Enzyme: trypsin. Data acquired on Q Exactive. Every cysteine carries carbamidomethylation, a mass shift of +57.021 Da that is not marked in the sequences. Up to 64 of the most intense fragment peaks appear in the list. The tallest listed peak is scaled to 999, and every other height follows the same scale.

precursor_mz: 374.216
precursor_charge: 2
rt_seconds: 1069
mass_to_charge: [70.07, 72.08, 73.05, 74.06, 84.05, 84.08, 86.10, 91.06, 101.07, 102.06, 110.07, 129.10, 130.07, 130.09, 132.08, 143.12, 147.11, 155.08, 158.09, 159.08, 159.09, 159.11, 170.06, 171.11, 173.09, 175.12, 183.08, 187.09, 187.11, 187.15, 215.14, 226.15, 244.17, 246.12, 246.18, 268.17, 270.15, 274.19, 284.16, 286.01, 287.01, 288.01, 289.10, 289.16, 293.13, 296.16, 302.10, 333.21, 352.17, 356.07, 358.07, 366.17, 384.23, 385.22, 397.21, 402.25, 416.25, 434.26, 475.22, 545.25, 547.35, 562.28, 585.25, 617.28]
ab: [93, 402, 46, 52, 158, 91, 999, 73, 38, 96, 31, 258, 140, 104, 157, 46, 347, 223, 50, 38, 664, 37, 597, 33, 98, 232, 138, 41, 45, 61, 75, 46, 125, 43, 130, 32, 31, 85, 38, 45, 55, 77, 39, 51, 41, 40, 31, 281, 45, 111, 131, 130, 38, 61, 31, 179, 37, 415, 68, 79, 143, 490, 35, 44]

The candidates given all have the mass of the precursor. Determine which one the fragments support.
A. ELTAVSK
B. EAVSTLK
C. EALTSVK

C

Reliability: 0.99
Labelled peaks:
86.10 → imm(L/I)
434.26 → y4
72.08 → imm(V)
147.11 → y1
333.21 → y3
129.10 → y1-H2O
84.05 → imm(E-H2O)
547.35 → y5
183.08 → b2-H2O
246.18 → y2
130.09 → y1-NH3
173.09 → a2
102.06 → a1
84.08 → imm(K-NH3)
74.06 → imm(T)
296.16 → b3-H2O
416.25 → y4-H2O
397.21 → b4-H2O